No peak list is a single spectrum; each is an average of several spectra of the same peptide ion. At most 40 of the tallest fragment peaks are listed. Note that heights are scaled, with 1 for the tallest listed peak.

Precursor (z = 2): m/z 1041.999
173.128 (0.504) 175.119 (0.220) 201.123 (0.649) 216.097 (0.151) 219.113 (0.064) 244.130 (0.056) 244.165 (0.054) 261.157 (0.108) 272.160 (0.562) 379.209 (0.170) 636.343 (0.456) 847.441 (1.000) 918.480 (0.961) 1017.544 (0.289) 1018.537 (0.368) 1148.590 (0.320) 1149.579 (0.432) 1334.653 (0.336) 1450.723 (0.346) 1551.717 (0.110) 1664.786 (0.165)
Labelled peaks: 175.119 (y1), 379.209 (y3), 636.343 (y6), 847.441 (y8), 918.480 (y9), 1017.544 (y10), 1148.590 (y11), 1334.653 (y13), 1664.786 (y16), 201.123 (b2), 272.160 (b3), 173.128 (a2), 244.165 (a3), 216.097 (int. NT), 219.113 (int. AF), 1018.537 (y10 isotope), 1149.579 (y11 isotope)
Peptide matches:
#1 TVAFNTN[Deamidated]GEMVAPNGSIGFR (fair, 70%)
#2 TVAFN[Deamidated]TNGEMVAPNGSIGFR (speculative, 30%)
Protein: Respiratory nitrate reductase 1 alpha chain (narG, P09152); Position in protein: 375-394

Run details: Biological source: Escherichia coli. The technique used to fragment the peptides was HCD.